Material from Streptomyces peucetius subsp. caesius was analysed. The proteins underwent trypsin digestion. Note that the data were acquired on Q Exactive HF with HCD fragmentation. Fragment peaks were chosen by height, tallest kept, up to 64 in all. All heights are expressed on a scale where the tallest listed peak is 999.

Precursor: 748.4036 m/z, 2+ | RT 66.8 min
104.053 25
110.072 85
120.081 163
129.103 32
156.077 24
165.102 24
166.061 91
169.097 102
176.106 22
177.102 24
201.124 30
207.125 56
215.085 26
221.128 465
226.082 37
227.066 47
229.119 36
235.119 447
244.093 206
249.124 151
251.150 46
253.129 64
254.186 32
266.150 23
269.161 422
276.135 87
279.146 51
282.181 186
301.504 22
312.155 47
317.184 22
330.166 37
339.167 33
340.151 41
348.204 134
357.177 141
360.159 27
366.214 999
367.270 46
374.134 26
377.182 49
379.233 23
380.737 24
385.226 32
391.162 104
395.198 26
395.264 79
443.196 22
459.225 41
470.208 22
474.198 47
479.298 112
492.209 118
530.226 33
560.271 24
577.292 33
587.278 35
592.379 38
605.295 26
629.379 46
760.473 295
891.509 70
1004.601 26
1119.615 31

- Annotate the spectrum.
  immonium M (104.053) | immonium H (110.072) | immonium F (120.081) | internal PA (169.097) | internal DL-CO (201.124) | internal PH-CO (207.125) | a2 (221.128) | internal DL (229.119) | internal PH (235.119) | internal QD (244.093) | b2 (249.124) | y2-H2O (251.150) | y2 (269.161) | internal FQ (276.135) | internal PAI (282.181) | y3-H2O (348.204) | internal QDL (357.177) | b3-NH3 (360.159) | y3 (366.214) | b3 (377.182) | y7(2+) (380.737) | internal FQD (391.162) | internal PAIL (395.264) | b4-H2O (474.198) | y4 (479.298) | b4 (492.209) | b5-H2O (587.278) | y5 (592.379) | b5 (605.295) | internal PAILPH (629.379) | y7 (760.473) | y8 (891.509) | y9 (1004.601) | y10 (1119.615)

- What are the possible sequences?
  TFQDLMPAILPHL (very high, 99%)

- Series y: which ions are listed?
  y2, y3, y4, y5, y7, y8, y9 and y10.

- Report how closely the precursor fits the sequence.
  Computed m/z 748.4025, giving +1.5 ppm error.